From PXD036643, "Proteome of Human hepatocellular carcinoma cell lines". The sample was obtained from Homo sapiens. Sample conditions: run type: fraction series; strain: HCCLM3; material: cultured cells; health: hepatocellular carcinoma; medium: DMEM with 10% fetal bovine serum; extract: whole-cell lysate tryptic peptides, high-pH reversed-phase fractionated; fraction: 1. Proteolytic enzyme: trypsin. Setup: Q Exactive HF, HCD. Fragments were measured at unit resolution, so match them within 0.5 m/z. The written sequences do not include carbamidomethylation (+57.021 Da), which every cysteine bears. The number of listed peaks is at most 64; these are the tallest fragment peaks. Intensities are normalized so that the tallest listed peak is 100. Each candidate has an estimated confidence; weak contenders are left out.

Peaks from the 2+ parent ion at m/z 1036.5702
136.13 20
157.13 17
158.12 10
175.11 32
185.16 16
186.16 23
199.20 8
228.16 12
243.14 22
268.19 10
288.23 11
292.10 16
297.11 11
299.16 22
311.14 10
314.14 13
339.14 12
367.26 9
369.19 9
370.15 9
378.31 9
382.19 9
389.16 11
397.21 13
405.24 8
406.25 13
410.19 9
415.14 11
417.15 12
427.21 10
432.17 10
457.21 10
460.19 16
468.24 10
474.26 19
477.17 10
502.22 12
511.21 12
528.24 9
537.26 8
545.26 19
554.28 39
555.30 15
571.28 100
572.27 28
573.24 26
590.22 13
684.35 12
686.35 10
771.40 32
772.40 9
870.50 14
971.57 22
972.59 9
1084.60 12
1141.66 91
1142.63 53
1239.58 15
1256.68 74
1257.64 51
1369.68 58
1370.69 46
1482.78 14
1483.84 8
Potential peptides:
#1 ALNAGYILN(+0.98)GLTVSIPGLER: 0.90
Modified residues: deamidation on N9 | Molecular formula: C93H154N24O29 | Monoisotopic mass: 2071.1314 Da | Precursor error: -2.7 ppm | Explained intensity: 66% | Protein: Coatomer subunit gamma-1 (COPG1, Q9Y678) | Position in protein: 541-560 | Organism: Homo sapiens | Order not shown by the fragments: A1-L2, L18-E19
Peaks accounted for: y1 (175.11) | y3 (417.15) | y4 (474.26) | y5 (571.28) | y6 (684.35) | y7 (771.40) | y8 (870.50) | y9 (971.57) | y10 (1084.60) | y11 (1141.66) | y12 (1256.68) | y13 (1369.68) | y14 (1482.78) | b2 (185.16) | b3 (299.16) | b4 (370.15) | b5 (427.21) | b6 (590.22) | y4-NH3 (457.21) | y5-NH3 (554.28) | b5-NH3 (410.19) | b7-NH3 (686.35) | a2 or y1-H2O (157.13) | Y immonium (136.13) | y5-NH3 isotope (555.30) | y7 isotope (772.40) | y9 isotope (972.59) | y11 isotope (1142.63) | y12 isotope (1257.64) | y13 isotope (1370.69)